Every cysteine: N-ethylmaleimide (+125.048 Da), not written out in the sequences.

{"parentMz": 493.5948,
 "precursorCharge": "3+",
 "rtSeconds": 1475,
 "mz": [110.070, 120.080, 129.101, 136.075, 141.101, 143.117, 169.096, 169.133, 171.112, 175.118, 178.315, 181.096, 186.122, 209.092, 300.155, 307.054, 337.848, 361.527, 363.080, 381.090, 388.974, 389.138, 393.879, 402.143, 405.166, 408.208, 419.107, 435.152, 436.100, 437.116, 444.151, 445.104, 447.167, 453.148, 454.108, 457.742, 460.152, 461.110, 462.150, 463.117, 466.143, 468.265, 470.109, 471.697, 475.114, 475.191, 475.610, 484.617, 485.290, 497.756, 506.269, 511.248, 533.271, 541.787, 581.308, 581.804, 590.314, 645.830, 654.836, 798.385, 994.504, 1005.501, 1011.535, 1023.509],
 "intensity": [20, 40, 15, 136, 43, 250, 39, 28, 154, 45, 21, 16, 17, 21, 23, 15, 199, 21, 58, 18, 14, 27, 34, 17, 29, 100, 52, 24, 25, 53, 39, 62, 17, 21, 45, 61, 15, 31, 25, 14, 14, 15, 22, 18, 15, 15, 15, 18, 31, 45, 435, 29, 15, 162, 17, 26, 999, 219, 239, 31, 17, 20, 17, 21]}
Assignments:
ion	m/z
y1+	175.12
y4+	485.29
y7++	408.21
y8++	457.74
y9+	1011.54
y9++	506.27
y10++	541.79
y11++	590.31
y11+++	393.88
y12++	654.84
b2+	171.11
b3+	300.16
y4-NH3+	468.27
y7-NH3+	798.39
y9-NH3+	994.50
y9-NH3++	497.76
y10-NH3++	533.27
y11-H2O++	581.31
y11-NH3++	581.80
y12-H2O++	645.83
a2+	143.12
internal PA-CO	141.10
internal PA	169.10
Peptide candidates: {"AVEPAPVSNEGPRR": 0.99}
PTMs: none | Theoretical neutral mass: 1477.7637 Da | Matched intensity: 69% | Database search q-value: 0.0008 | Species: Rhodotorula toruloides

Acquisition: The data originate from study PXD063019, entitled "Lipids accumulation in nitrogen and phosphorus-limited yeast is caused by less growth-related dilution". Organisms in this study: Yarrowia lipolytica and Rhodotorula toruloides. Sample conditions: strain: IFO0880; material: cells; method: label-free data-dependent acquisition, Orbitrap Fusion Lumos. The protein sample was treated with trypsin for digestion. Ions fragmented via HCD.